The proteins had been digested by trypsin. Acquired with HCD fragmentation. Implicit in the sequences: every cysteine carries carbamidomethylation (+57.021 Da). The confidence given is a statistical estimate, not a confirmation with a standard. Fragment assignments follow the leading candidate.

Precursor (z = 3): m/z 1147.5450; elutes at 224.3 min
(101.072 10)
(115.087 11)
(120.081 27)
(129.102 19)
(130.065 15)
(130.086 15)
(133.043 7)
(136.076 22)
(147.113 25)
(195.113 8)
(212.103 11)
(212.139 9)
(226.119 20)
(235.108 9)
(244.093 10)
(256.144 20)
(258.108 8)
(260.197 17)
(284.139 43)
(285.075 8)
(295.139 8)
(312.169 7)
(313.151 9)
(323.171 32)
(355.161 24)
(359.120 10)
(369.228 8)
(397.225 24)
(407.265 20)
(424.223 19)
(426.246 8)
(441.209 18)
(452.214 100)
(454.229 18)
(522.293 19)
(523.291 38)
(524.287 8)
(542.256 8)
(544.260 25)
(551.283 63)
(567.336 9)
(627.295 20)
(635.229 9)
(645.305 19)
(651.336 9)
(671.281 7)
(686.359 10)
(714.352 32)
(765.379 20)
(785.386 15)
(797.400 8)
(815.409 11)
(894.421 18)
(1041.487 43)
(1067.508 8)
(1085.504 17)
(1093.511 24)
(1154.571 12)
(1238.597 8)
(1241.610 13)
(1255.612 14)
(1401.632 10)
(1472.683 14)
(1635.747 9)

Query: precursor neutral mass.
Taking the proton mass 1.00728 off the m/z and then multiplying by 3 gives 3439.613 Da.

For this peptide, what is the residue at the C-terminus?
Lysine, K.

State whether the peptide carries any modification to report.
Yes, it bears oxidation on M6.

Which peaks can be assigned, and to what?
y1 147.113 | y2 260.197 | y3 407.265 | y4 522.293 | y5 651.336 | y6 765.379 | y7 894.421 | y8 1041.487 | y9 1154.571 | y10 1241.610 | y11 1401.632 | y12 1472.683 | y13 1635.747 | y18^2 1093.511 | b5 567.336 | b7 815.409 | b11 1255.612 | y1-H2O 129.102 | y1-NH3 130.086 | b7-H2O 797.400 | b11-NH3 1238.597 | int. TPN-H2O 295.139 | int. TPN 313.151 | int. QPP 323.171 | int. PQE 355.161 | int. NED 359.120 | int. PWI 397.225 | int. TQPP 424.223 | int. PNTQ 441.209 | int. PPQE 452.214 | int. PQEV 454.229 | int. PWIM[+15.9949] 544.260 | int. PPQEV 551.283 | int. PWIM[+15.9949]T 645.305 | immonium Q 101.072 | immonium F 120.081 | immonium C(cam) 133.043 | immonium Y 136.076

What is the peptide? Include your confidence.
{"VAPWIM[+15.9949]TPNTQPPQEVYACSIFENEDFLK": "confident, 99%"}